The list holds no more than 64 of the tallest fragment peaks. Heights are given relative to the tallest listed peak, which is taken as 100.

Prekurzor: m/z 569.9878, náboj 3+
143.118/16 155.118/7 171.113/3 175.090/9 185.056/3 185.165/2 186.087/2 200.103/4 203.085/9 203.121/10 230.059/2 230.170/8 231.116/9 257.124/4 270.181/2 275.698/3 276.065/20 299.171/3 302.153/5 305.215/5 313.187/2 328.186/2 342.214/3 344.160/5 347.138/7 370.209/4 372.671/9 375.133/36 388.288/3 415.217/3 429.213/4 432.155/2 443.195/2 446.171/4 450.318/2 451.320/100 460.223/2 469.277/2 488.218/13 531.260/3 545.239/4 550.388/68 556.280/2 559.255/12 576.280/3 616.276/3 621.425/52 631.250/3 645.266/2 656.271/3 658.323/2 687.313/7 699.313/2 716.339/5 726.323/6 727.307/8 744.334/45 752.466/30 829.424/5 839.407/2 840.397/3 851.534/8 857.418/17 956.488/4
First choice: C(+57.02)DVIAQGIVMAVK(+304.21)
ID confidence: firm
Modified residues: carbamidomethylation on C1 and a TMTpro tag on K13
Precursor error: +1.9 ppm
Share of listed intensity explained: 86%
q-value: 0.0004
Protein: Succinate--CoA ligase [ADP-forming] subunit beta, mitochondrial (Sucla2, Q9Z2I9)
Location: 384-396
Measured neutral mass: 1706.942 Da
Peak annotations: internal GI-CO 143.118, internal GI 171.113, internal MA-CO 175.090, internal QG 186.087, internal AQ 200.103, internal MA 203.085, internal VM-CO 203.121, internal VM 231.116, internal AQG 257.124, internal GIV 270.181, y2²⁺ 275.698, b2 276.065, internal QGI 299.171, internal VMA 302.153, tag ion 305.215, internal IAQ 313.187, internal DVI 328.186, a3 347.138, internal IAQG 370.209, b3 375.133, y1 451.320, a4 460.223, b4 488.218, a5 531.260, y2 550.388, b5 559.255, y3 621.425, b6 687.313, a7 716.339, b7-H2O 726.323, b7-NH3 727.307, b7 744.334, y4 752.466, a8 829.424, b8-H2O 839.407, b8-NH3 840.397, y5 851.534, b8 857.418, b9 956.488

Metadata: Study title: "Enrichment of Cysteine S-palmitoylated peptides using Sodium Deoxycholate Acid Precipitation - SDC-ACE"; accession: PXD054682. The study's record names Acyrthosiphon pisum and Mus musculus. The digesting enzyme was trypsin. Fragmentation: HCD.